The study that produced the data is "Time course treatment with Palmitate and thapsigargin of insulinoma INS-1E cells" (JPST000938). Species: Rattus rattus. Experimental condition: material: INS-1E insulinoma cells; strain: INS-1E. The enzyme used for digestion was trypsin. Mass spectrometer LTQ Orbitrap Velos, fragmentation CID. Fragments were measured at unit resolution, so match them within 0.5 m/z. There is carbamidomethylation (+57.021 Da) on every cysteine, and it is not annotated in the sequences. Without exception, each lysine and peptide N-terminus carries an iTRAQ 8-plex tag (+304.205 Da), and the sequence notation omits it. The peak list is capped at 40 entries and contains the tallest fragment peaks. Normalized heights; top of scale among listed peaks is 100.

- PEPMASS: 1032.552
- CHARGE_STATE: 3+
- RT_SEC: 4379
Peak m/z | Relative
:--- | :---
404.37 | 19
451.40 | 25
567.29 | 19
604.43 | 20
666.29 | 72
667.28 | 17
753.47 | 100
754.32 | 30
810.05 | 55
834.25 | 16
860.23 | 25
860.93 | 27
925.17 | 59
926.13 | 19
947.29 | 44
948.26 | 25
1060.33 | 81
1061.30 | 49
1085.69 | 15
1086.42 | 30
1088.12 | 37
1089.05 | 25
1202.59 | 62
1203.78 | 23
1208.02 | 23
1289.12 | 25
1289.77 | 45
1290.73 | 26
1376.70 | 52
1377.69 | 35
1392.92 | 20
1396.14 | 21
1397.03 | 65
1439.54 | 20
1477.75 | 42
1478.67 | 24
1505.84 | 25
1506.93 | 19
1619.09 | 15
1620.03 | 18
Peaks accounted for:
451.40  y1
925.17  y5
1088.12  y6
1202.59  y7
1289.77  y8
1376.70  y9
1477.75  y10
404.37  b1
567.29  b2
666.29  b3
834.25  b5
1060.33  b7
604.43  b8 2+
1392.92  b10
1505.84  b11
753.47  b11 2+
1619.09  b12
810.05  b12 2+
860.93  b13 2+
1086.42  b17 2+
947.29  b6 or b15 2+
667.28  b3 isotope
926.13  y5 isotope
1061.30  b7 isotope
1089.05  y6 isotope
1203.78  y7 isotope
1290.73  y8 isotope
1377.69  y9 isotope
1478.67  y10 isotope
1506.93  b11 isotope
1620.03  b12 isotope
Best candidate: VYVPALIFGQLLTSSNYDDDEK - high, 99%
Modified residues: only the fixed ones | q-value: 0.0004 | Neutral mass: 3094.634 Da | Residues the ladder does not order: P4-A5, G9-Q10, D18-E21